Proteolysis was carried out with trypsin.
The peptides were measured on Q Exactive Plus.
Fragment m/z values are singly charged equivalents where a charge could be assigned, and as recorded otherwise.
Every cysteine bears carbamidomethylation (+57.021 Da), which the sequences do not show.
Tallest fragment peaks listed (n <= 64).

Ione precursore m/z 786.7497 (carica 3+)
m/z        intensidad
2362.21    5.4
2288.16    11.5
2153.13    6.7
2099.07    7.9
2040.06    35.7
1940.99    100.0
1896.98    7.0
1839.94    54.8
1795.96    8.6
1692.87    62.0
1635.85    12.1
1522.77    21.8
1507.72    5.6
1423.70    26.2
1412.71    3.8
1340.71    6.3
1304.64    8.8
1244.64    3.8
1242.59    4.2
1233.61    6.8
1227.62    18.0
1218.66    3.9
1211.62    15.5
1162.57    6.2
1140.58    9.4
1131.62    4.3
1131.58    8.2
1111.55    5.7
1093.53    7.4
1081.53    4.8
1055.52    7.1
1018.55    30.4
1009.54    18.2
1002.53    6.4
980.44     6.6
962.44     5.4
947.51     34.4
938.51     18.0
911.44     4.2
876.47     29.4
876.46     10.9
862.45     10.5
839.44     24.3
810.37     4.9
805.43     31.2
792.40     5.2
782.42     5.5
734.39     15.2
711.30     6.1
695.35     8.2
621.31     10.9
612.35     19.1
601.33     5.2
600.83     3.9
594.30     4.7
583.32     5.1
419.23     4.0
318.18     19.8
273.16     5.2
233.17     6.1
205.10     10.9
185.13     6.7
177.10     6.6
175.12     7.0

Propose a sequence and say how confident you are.
HNIANALAAAALSMAVGAQHDAIK (0.99)

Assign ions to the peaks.
- y5, 583.32
- y7, 782.42
- y8, 839.44
- y9, 938.51
- y10, 1009.54
- y11, 1140.58
- y12, 1227.62
- y13, 1340.71
- b6, 621.31
- b7, 734.39
- b8, 805.43
- b9, 876.47
- b10, 947.51
- b11, 1018.55
- b12, 1131.62
- b13, 1218.66
- b13-H2O^2, 600.83
- b13-H2O^2+i, 601.33

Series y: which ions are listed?
y5, y7, y8, y9, y10, y11, y12 and y13.